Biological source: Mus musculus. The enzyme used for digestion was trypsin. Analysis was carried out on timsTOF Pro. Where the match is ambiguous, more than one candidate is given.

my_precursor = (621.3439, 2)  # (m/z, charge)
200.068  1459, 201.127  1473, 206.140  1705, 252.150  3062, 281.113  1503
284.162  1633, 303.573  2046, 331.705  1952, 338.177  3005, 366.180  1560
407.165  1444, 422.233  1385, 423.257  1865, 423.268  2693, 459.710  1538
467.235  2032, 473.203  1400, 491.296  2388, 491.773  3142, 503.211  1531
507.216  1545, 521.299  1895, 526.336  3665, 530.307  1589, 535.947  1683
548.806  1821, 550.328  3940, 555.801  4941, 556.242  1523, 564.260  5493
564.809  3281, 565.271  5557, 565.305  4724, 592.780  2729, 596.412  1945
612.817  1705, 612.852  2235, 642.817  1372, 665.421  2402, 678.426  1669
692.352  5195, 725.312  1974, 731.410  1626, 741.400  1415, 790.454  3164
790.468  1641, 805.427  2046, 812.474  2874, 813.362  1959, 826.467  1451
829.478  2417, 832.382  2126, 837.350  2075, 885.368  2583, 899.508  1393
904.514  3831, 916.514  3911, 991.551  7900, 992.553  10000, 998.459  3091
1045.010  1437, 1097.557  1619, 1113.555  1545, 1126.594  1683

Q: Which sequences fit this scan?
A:
- LHSLVKPSVDF, 0.98

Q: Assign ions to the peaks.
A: {"y2": 281.113, "b3": 338.177, "b5": 550.328, "y10-H2O++": 555.801, "y5": 564.260, "y10++": 564.809, "b6": 678.426, "y6": 692.352, "y8": 904.514, "y9": 991.551}

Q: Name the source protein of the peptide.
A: Glutathione S-transferase LANCL1 (Lancl1, O89112), residues 240 to 250.

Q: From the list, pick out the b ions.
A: b3, b5 and b6.